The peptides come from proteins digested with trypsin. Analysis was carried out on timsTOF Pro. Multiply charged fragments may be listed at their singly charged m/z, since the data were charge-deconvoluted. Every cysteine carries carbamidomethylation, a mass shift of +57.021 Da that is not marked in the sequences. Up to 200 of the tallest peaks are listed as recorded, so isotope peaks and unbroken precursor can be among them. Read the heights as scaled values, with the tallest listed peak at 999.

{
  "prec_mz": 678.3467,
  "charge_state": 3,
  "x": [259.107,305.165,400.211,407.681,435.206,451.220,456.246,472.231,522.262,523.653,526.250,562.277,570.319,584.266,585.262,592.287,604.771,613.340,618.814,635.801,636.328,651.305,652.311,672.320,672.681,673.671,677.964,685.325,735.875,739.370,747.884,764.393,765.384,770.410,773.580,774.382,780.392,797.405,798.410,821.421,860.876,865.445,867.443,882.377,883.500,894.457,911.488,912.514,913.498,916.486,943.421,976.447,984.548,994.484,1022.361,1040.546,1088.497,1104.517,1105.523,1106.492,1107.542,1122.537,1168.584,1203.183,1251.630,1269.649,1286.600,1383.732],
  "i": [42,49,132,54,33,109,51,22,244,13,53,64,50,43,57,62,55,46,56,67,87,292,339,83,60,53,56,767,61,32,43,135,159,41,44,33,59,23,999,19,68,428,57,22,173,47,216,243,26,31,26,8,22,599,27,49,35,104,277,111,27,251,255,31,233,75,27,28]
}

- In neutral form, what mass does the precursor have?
  Take the m/z, subtract 1.00728, multiply what remains by 3, and you get 2032.018 Da.

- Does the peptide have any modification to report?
  No modifications to list.

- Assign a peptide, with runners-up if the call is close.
  RENIGDLIQETLEAFER [very high]

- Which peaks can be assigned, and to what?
  b7+	798.410
b6+	685.325
y8+	994.484
y7+	865.445
y5+	651.305
y9-NH3+	1105.523
b10+	1168.584
y9+	1122.537
y4+	522.262
b11-H2O+	1251.630
b8+	911.488
a8+	883.500
y6+	764.393
y3+	451.220
y9-H2O+	1104.517
b11+	1269.649
precursor-NH3+++	672.681
b7-H2O+	780.392
b8++	456.246
b8-NH3+	894.457
b13-NH3++	747.884
a7+	770.410

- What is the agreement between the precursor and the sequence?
  The expected m/z is 678.3481, making the error -2.1 ppm.

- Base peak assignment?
  m/z 798.410 is b7+: the first 7 residues (RENIGDL), charge 1+.

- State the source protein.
  Parkin coregulated gene protein homolog (Pacrg, Q9DAK2), residues 202 to 218.